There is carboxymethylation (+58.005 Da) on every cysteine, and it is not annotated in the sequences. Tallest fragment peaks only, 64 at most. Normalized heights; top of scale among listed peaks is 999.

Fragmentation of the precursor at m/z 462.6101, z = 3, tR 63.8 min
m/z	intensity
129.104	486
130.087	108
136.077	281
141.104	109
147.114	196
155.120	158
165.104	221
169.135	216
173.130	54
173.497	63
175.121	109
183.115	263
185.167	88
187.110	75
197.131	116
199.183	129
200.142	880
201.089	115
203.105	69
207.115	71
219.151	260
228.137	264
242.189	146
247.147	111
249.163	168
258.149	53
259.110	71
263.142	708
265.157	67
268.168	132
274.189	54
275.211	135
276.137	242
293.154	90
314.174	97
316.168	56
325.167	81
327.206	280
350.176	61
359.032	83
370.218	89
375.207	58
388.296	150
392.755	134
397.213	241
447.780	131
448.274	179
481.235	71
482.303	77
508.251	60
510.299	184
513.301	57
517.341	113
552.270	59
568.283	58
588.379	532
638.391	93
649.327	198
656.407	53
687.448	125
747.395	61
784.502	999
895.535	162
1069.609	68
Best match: NLVFQPVAELKK
ID confidence: confident, 99%
Calculated monoisotopic mass: 1384.8078 Da
Precursor neutral mass: 1384.808 Da
Order not shown by the fragments: N1-L2, F4-Q5
Annotated peaks:
129.104	486	y1-H2O
130.087	108	y1-NH3
136.077	281	n/a
141.104	109	n/a
147.114	196	y1
155.120	158	n/a
165.104	221	n/a
169.135	216	int(PV-CO)
173.130	54	n/a
173.497	63	n/a
175.121	109	n/a
183.115	263	n/a
185.167	88	n/a
187.110	75	n/a
197.131	116	int(PV)
199.183	129	n/a
200.142	880	a2
201.089	115	int(AE)
203.105	69	n/a
207.115	71	n/a
219.151	260	int(VF-CO)
228.137	264	b2
242.189	146	int(LK)
247.147	111	int(VF)
249.163	168	n/a
258.149	53	n/a
259.110	71	n/a
263.142	708	n/a
265.157	67	n/a
268.168	132	int(PVA)
274.189	54	n/a
275.211	135	y2
276.137	242	int(FQ)
293.154	90	n/a
314.174	97	int(AEL)
316.168	56	n/a
325.167	81	n/a
327.206	280	b3
350.176	61	n/a
359.032	83	n/a
370.218	89	n/a
375.207	58	int(VFQ)
388.296	150	y3
392.755	134	y7^2
397.213	241	int(PVAE)
447.780	131	y8-H2O^2
448.274	179	y8-NH3^2
481.235	71	n/a
482.303	77	n/a
508.251	60	n/a
510.299	184	int(PVAEL)
513.301	57	n/a
517.341	113	y4
552.270	59	n/a
568.283	58	n/a
588.379	532	y5
638.391	93	int(PVAELK)
649.327	198	n/a
656.407	53	n/a
687.448	125	y6
747.395	61	n/a
784.502	999	y7
895.535	162	y8-NH3
1069.609	68	n/a

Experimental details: In terms of species, the sample is from Sus scrofa. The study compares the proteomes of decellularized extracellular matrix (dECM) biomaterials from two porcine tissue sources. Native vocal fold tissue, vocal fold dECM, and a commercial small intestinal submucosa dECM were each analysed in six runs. Recorded for this sample: material: small intestinal submucosa; treatment: decellularized (commercial). Proteolytic enzyme: trypsin. Mass spectrometer used: Orbitrap Fusion.